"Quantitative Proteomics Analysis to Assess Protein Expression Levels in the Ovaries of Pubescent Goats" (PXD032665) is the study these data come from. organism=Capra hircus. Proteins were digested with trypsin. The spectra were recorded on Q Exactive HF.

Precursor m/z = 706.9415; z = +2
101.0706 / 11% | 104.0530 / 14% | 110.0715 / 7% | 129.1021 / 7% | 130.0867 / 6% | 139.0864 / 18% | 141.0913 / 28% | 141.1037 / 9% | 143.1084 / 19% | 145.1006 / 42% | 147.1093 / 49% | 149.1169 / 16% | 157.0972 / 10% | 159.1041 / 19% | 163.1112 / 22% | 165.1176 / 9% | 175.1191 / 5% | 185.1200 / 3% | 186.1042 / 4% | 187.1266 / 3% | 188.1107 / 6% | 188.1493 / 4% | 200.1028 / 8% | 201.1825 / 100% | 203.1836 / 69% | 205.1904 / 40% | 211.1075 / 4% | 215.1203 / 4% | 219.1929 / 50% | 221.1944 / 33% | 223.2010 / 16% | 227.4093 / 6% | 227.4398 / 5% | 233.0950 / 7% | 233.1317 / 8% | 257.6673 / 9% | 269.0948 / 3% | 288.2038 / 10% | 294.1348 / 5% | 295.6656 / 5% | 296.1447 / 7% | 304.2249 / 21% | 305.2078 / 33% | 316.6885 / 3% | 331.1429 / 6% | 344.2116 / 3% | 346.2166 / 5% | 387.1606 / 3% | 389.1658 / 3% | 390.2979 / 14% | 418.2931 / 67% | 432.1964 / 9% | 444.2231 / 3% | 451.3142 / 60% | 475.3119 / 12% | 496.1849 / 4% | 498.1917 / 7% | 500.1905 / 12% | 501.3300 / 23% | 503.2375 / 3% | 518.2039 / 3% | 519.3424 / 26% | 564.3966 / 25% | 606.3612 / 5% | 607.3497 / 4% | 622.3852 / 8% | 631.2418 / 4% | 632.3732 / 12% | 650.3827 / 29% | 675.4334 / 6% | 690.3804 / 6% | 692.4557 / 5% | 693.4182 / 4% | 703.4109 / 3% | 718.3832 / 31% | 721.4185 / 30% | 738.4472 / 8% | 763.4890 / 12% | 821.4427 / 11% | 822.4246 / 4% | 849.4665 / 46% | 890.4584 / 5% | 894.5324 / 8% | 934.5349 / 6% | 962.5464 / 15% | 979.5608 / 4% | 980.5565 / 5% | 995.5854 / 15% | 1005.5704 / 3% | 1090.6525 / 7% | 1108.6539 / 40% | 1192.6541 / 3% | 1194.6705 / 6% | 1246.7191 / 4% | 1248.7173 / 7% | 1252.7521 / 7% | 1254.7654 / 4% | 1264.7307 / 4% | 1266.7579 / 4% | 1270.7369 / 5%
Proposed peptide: (itraq8)-LTMAQLK(itraq8)
Certainty: 99%
Calculated mass: 1411.8682 Da | Error: +0.2 ppm | Cleavages seen: 6 of 6 | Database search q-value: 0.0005
Assigned peaks: 101.07 [Imm-Q] | 104.05 [Imm-M] | 305.21 [tag ion] | 331.14 [MAQ internal] | 390.30 [a1] | 418.29 [b1] | 444.22 [MAQL internal] | 451.31 [y1] | 501.33 [b2-H2O] | 519.34 [b2] | 564.40 [y2] | 622.39 [a3] | 632.37 [b3-H2O] | 650.38 [b3] | 675.43 [y3-NH3] | 692.46 [y3] | 693.42 [a4] | 703.41 [b4-H2O] | 721.42 [b4] | 763.49 [y4] | 849.47 [b5] | 894.53 [y5] | 962.55 [b6] | 995.59 [y6]